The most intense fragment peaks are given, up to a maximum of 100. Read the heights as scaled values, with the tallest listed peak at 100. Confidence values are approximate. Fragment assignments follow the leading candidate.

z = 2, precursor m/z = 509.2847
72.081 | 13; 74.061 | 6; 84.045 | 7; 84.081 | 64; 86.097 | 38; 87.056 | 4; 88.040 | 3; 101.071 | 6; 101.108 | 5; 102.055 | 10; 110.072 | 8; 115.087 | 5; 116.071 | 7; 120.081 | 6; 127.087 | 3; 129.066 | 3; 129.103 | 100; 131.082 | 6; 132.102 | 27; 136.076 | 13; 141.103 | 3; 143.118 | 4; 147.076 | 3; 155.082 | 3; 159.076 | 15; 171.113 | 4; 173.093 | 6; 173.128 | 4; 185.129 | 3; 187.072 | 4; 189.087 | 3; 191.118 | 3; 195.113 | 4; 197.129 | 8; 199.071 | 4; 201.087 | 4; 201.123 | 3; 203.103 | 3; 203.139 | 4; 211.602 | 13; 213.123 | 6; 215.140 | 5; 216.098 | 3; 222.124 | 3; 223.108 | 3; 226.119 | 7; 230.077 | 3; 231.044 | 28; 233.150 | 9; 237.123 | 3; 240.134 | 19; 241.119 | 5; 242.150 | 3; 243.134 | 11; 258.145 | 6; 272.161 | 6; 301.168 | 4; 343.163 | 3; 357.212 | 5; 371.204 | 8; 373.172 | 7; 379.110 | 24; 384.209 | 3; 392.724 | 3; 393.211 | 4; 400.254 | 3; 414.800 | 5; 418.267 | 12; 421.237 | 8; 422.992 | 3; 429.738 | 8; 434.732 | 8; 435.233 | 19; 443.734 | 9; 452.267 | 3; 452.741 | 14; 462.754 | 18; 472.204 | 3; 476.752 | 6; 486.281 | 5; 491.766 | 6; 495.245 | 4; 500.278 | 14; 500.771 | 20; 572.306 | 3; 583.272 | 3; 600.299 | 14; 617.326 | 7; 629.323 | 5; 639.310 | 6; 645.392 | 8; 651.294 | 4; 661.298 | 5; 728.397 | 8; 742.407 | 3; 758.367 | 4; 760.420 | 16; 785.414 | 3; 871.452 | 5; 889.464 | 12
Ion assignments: 132.102 -> y(1), 233.150 -> y(2), 418.267 -> y(4), 645.392 -> y(7), 760.420 -> y(8), 889.464 -> y(9), 258.145 -> b(2), 373.172 -> b(3), 600.299 -> b(6), 728.397 -> b(7), 785.414 -> b(8), 393.211 -> b(8)^2, 443.734 -> b(9)^2, 215.140 -> y(2)-18, 272.161 -> y(3)-18, 400.254 -> y(4)-18, 742.407 -> y(8)-18, 871.452 -> y(9)-18, 240.134 -> b(2)-18, 241.119 -> b(2)-17, 583.272 -> b(6)-17, 384.209 -> b(8)-18^2, 434.732 -> b(9)-18^2, 101.108 -> a(1), 572.306 -> a(6), 500.278 -> precursor-18^2, 500.771 -> precursor-17^2, 230.077 -> int. DGG, 343.163 -> int. DGGL, 74.061 -> imm. T, 84.045 -> imm. E-18, 84.081 -> imm. K-17, 86.097 -> imm. L/I, 88.040 -> imm. D, 102.055 -> imm. E
Best hit: KEDGGLKGTL
Confidence: 99%
Calculated monoisotopic mass: 1016.5502 Da | Mass error: +4.5 ppm | Share of listed intensity explained: 42% | Backbone bonds with an ion: 7 of 9 | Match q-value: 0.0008 | Protein: Neurite extension and migration factor (NEXMIF, Q5QGS0) | Location: 666-675 | Taxon: Homo sapiens

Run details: Source species: Homo sapiens. HLA-I complexes immunoprecipitated with cross-linked W6/32 antibody from 10^8 cells, C18 desalting, iRT spike-in; Easy-nLC 1200 with 450 mm C18 column, 120 min gradient, Q Exactive HF-X, DDA Top20 and DIA. The sample: strain: HAP1; material: cultured cells; extract: HLA class I immunopeptides (W6/32 immunoprecipitation). No protease was added before measurement. Acquired with HCD fragmentation.